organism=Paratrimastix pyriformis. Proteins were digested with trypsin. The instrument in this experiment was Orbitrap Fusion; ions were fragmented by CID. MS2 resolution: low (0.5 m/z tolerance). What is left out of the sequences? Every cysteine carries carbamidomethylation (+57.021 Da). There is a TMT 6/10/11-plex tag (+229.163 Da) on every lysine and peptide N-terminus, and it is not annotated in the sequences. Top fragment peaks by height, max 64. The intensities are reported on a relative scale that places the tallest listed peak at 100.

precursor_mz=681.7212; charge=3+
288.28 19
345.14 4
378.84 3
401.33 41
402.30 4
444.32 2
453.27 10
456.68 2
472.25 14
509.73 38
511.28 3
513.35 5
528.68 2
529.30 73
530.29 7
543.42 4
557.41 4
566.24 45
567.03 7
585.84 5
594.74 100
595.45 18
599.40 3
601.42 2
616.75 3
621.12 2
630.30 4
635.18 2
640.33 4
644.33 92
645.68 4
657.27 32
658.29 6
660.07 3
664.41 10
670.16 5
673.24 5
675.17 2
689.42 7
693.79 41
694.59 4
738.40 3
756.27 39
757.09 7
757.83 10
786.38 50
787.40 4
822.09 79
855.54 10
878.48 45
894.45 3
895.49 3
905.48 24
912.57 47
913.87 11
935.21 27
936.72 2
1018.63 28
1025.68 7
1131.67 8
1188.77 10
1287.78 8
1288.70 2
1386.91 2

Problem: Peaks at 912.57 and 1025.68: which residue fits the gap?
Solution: For a gap of 113.11, the match is leucine or isoleucine (L/I), with residue mass 113.08.

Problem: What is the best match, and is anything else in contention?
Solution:
1. DALCTDLLGVVQGALLR, probability 99%

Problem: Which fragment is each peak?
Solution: 288.28: y2, 345.14: b1, 378.84: y7++, 401.33: y3, 402.30: y3 isotope, 453.27: b6++, 472.25: y4, 509.73: b7++, 513.35: y10++, 529.30: y5 or b3, 557.41: b8-H2O++, 566.24: b8++, 585.84: b9-H2O++, 594.74: b9++, 640.33: y6-NH3, 644.33: b10++, 657.27: y6, 658.29: y6 isotope, 689.42: b4, 693.79: b11++, 738.40: y7-H2O, 756.27: y7, 757.09: y7 isotope, 757.83: y14++ or b12++, 786.38: b13++, 822.09: b14++, 855.54: y8, 878.48: b15++, 905.48: b6, 912.57: y9, 935.21: b16++, 1018.63: b7, 1025.68: y10, 1131.67: b8, 1188.77: b9, 1287.78: b10, 1288.70: b10 isotope, 1386.91: b11

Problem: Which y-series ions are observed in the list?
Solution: y2, y3, y4, y6, y7, y8, y9 and y10.

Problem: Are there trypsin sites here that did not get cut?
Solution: None.

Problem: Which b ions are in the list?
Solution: b1, b4, b6, b7, b8, b9, b10, b11, b13, b14, b15 and b16.